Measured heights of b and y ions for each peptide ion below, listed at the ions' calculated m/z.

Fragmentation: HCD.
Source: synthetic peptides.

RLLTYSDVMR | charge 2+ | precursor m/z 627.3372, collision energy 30
175.119 : 420 <y1>;
270.192 : 20 <b2>;
306.159 : 30 <y2>;
383.277 : 30 <b3>;
405.228 : 1000 <y3>;
474.761 : 20 <b8^2>;
484.324 : 20 <b4>;
607.287 : 30 <y5>;
647.388 : 40 <b5>;
734.420 : 20 <b6>;
770.350 : 50 <y6>;
849.446 : 920 <b7>;
871.398 : 70 <y7>;
948.515 : 220 <b8>;
984.482 : 90 <y8>;
1079.555 : 200 <b9>;
1097.566 : 180 <y9>

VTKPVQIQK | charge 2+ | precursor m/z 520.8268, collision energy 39
147.113 : 330 <y1>;
201.123 : 90 <b2>;
275.171 : 110 <y2>;
356.721 : 100 <y6^2>;
388.255 : 160 <y3>;
420.769 : 50 <y7^2>;
516.314 : 190 <y4>;
615.382 : 110 <y5>;
653.398 : 30 <b6>;
712.435 : 1000 <y6>;
840.530 : 100 <y7>

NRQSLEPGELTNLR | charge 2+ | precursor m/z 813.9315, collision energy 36
175.119 : 350 <y1>;
271.151 : 210 <b2>;
288.203 : 60 <y2>;
399.210 : 30 <b3>;
402.246 : 40 <y3>;
450.251 : 30 <y8^2>;
486.242 : 50 <b4>;
503.294 : 50 <y4>;
506.246 : 40 <b9^2>;
562.788 : 20 <b10^2>;
599.326 : 100 <b5>;
613.312 : 30 <b11^2>;
616.378 : 210 <y5>;
728.369 : 620 <b6>;
745.420 : 20 <y6>;
756.910 : 30 <y13^2>;
802.442 : 50 <y7>;
882.443 : 120 <b8>;
899.495 : 1000 <y8>;
1011.485 : 270 <b9>;
1028.537 : 160 <y9>;
1124.569 : 60 <b10>;
1141.621 : 100 <y10>;
1225.617 : 30 <b11>;
1228.653 : 180 <y11>;
1339.660 : 110 <b12>;
1356.712 : 120 <y12>;
1452.744 : 20 <b13>

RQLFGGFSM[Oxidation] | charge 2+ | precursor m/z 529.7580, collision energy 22
166.053 : 760 <y1>;
253.085 : 1000 <y2>;
285.167 : 60 <b2>;
398.251 : 220 <b3>;
400.154 : 110 <y3>;
403.719 : 20 <b7^2>;
447.235 : 60 <b8^2>;
457.175 : 60 <y4>;
514.197 : 220 <y5>;
545.319 : 280 <b4>;
602.341 : 90 <b5>;
659.362 : 120 <b6>;
661.265 : 110 <y6>;
774.349 : 30 <y7>;
806.431 : 560 <b7>;
893.463 : 400 <b8>

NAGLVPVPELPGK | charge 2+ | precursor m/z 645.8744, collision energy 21
186.087 : 70 <b2>;
243.109 : 120 <b3>;
301.187 : 60 <y3>;
356.193 : 390 <b4>;
418.747 : 20 <y8^2>;
455.261 : 460 <b5>;
468.282 : 10 <y9^2>;
640.366 : 70 <y6>;
651.382 : 20 <b7>;
836.488 : 1000 <y8>;
935.556 : 210 <y9>;
990.562 : 30 <b10>;
1048.640 : 20 <y10>;
1105.662 : 50 <y11>

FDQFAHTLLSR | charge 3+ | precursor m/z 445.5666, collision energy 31
175.119 : 446 <y1>;
262.151 : 189 <y2>;
263.103 : 297 <b2>;
363.716 : 595 <y6^2>;
373.666 : 41 <b6^2>;
375.235 : 378 <y3>;
391.161 : 270 <b3>;
399.235 : 270 <y7^2>;
472.769 : 446 <y8^2>;
488.319 : 446 <y4>;
536.799 : 203 <y9^2>;
589.367 : 986 <y5>;
594.312 : 1000 <y10^2>;
726.426 : 567 <y6>;
797.463 : 446 <y7>;
944.531 : 243 <y8>

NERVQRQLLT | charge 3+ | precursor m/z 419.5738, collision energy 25
120.066 : 330 <y1>;
233.150 : 30 <y2>;
392.215 : 30 <b6^2>;
456.244 : 280 <b7^2>;
507.314 : 60 <y8^2>;
512.786 : 1000 <b8^2>;
569.328 : 910 <b9^2>;
571.836 : 70 <y9^2>

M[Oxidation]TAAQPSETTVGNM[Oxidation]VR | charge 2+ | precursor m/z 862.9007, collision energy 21
175.119 : 30 <y1>;
249.090 : 160 <b2>;
320.127 : 110 <b3>;
391.165 : 180 <b4>;
421.223 : 20 <y3>;
519.223 : 580 <b5>;
535.266 : 20 <y4>;
592.287 : 180 <y5>;
603.793 : 40 <y11^2>;
616.276 : 20 <b6>;
667.822 : 60 <y12^2>;
691.356 : 50 <y6>;
703.341 : 20 <y13^2>;
738.859 : 50 <y14^2>;
792.403 : 50 <y7>;
832.351 : 40 <b8>;
893.451 : 70 <y8>;
933.398 : 20 <b9>;
1022.494 : 30 <y9>;
1034.446 : 20 <b10>;
1109.526 : 30 <y10>;
1133.514 : 70 <b11>;
1206.578 : 1000 <y11>;
1334.637 : 120 <y12>;
1405.674 : 90 <y13>;
1476.711 : 20 <y14>;
1550.682 : 10 <b15>

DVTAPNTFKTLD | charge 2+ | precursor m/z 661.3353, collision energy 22
134.045 : 20 <y1>;
215.103 : 270 <b2>;
247.129 : 70 <y2>;
316.150 : 260 <b3>;
348.177 : 40 <y3>;
387.187 : 200 <b4>;
468.245 : 550 <y8^2>;
476.271 : 80 <y4>;
487.751 : 20 <b9^2>;
503.764 : 140 <y9^2>;
538.275 : 120 <b10^2>;
554.288 : 160 <y10^2>;
594.817 : 100 <b11^2>;
623.340 : 50 <y5>;
699.331 : 20 <b7>;
724.388 : 20 <y6>;
838.430 : 30 <y7>;
846.399 : 40 <b8>;
935.483 : 1000 <y8>;
974.494 : 30 <b9>;
1006.520 : 130 <y9>;
1075.542 : 150 <b10>;
1107.568 : 150 <y10>;
1188.626 : 20 <b11>

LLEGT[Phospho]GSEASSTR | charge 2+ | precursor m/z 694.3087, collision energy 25
175.119 : 130 <y1>;
227.175 : 1000 <b2>;
356.218 : 370 <b3>;
363.199 : 220 <y3>;
413.239 : 90 <b4>;
450.231 : 420 <y4>;
521.268 : 410 <y5>;
581.225 : 870 <y11^2>;
637.767 : 610 <y12^2>;
650.310 : 460 <y6>;
737.342 : 310 <y7>;
794.364 : 830 <y8>;
938.387 : 70 <b9>;
975.378 : 150 <y9>;
1032.399 : 650 <y10>;
1161.442 : 450 <y11>